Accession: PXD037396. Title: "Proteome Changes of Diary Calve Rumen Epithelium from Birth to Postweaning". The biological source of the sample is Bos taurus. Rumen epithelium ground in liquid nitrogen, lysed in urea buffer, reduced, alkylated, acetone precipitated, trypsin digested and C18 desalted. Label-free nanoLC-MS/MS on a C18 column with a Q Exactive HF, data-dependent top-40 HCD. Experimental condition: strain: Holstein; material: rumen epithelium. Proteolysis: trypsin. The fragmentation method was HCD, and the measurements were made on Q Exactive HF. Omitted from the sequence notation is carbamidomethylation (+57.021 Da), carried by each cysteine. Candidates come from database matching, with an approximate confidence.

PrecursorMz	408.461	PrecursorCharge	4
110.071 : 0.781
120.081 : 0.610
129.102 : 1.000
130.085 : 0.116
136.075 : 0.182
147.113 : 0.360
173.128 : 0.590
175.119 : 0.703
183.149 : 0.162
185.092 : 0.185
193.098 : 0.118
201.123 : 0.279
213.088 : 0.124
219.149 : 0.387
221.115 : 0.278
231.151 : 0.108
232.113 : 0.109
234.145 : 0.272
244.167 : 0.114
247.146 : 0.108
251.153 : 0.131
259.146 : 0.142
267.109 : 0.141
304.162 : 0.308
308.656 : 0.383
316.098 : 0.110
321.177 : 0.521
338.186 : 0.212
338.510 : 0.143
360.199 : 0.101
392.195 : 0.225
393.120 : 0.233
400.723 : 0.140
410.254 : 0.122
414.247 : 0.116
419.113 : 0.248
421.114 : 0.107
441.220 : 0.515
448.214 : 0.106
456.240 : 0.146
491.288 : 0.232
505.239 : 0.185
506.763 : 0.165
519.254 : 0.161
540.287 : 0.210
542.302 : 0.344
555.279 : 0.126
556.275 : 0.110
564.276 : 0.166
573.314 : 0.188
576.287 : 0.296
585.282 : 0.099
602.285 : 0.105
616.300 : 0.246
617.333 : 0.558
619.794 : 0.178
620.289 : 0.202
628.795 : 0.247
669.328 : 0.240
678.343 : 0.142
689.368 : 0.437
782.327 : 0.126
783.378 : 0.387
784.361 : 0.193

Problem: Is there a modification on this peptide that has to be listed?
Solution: None.

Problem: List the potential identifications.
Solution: KFVEDTKNEVHER (prob. 99%)

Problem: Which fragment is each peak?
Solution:
  175.119 y1
  304.162 y2
  441.220 y3
  221.115 y3^2
  540.287 y4
  669.328 y5
  783.378 y6
  392.195 y6^2
  456.240 y7^2
  506.763 y8^2
  564.276 y9^2
  628.795 y10^2
  678.343 y11^2
  555.279 y9-H2O^2
  619.794 y10-H2O^2
  620.289 y10-NH3^2
  259.146 b2-NH3
  602.285 b5-NH3
  110.071 Imm-H
  120.081 Imm-F

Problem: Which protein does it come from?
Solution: Carbonyl reductase (NADPH) (CBR3, Q0VC97), residues 174 to 186.

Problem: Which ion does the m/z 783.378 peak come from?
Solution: m/z: 783.378 | Ion: y6 | Description: the last 6 residues (NEVHER), charge 1+